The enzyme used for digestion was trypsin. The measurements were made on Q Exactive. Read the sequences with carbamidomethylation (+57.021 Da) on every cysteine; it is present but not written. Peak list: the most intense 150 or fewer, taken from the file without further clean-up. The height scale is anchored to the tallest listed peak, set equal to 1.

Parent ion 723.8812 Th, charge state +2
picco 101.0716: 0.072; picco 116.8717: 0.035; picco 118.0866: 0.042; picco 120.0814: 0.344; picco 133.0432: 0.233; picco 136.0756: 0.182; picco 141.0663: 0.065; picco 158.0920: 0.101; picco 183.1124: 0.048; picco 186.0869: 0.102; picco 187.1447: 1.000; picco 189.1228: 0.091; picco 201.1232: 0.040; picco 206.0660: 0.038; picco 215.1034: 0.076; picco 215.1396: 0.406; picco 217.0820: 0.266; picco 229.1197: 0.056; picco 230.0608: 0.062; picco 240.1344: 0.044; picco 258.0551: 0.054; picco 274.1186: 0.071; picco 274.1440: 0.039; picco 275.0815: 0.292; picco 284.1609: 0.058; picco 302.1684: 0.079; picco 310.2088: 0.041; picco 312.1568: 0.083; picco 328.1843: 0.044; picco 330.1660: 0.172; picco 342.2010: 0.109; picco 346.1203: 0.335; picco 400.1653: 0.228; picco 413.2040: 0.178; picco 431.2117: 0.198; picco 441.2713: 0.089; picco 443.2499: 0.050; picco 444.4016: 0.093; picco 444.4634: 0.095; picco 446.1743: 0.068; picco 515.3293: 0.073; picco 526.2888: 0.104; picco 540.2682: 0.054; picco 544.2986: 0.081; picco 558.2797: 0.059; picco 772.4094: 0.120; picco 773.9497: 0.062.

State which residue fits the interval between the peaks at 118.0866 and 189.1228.
The step is 71.0362; alanine (A) has residue mass 71.0371 and matches it.

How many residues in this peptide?
Residues: 13.

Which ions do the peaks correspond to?
  118.0866 y1 +V
  189.1228 y2 +A
  215.1396 b2 +TL
  302.1684 b3 +S
  431.2117 b4 +E
  544.2986 b5 +I
  772.4094 b7 +LD
  446.1743 y4-NH3
  284.1609 b3-H2O
  413.2040 b4-H2O
  526.2888 b5-H2O
  187.1447 a2
  312.1568 int(LSE-H2O)
  328.1843 int(LDV)
  330.1660 int(LSE)
  342.2010 int(ILD)
  346.1203 int(CNA)
  441.2713 int(ILDV)
  443.2499 int(LSEI)
  133.0432 immonium C(cam)

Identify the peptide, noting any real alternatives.
TLSEILDVICNAV
Chance of being right: 0.99

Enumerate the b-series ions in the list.
b2, b3, b4, b5 and b7.

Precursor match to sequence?
The theoretical value, m/z 723.8791, yields a relative error of +2.9 ppm.